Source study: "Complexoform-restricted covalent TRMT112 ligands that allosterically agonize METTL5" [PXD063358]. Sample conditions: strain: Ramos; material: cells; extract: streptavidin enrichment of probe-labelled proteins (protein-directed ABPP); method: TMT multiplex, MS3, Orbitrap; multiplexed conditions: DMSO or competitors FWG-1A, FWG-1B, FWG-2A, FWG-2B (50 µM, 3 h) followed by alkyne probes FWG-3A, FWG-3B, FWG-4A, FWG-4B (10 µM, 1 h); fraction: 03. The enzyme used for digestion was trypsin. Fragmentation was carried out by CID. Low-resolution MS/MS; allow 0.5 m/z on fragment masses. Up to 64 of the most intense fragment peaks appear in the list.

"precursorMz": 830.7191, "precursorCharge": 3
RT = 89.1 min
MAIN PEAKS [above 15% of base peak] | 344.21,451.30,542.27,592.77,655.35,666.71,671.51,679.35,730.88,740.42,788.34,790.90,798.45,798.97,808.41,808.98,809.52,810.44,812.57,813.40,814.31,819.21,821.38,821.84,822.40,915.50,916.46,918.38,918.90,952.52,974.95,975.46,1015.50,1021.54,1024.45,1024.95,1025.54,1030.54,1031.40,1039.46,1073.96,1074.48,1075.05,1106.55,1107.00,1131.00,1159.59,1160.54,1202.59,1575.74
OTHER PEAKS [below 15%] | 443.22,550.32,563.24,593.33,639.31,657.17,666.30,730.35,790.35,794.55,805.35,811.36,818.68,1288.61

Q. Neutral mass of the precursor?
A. Mass (neutral) 2489.135 Da, computed as (m/z − 1.00728) × 3.

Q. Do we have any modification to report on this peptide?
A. Yes, the peptide bears a TMTpro tag on the N-terminus.

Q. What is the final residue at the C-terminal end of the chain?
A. It is asparagine (N).

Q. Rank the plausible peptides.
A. [TMTpro]-GSTEGSESYEEDPYLVVNPN (99%)

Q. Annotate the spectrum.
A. 344.21 (y3), 443.22 (y4), 542.27 (y5), 550.32 (b3), 655.35 (y6), 666.30 (b10++), 679.35 (b4), 730.88 (b11++), 788.34 (b12++), 805.35 (b6-H2O), 915.50 (y8), 916.46 (y8 isotope), 918.38 (b14++), 952.52 (b7), 974.95 (b15++), 1015.50 (b16-H2O++), 1021.54 (b8-H2O), 1024.45 (b16++), 1030.54 (y9), 1031.40 (y9 isotope), 1039.46 (b8), 1073.96 (b17++), 1131.00 (b18++), 1159.59 (y10), 1160.54 (y10 isotope), 1202.59 (b9), 1288.61 (y11), 1575.74 (b12)

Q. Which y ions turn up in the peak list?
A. y3, y4, y5, y6, y8, y9, y10 and y11.

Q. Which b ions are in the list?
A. b3, b4, b7, b8, b9, b10, b11, b12, b14, b15, b16, b17 and b18.

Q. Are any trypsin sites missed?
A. None.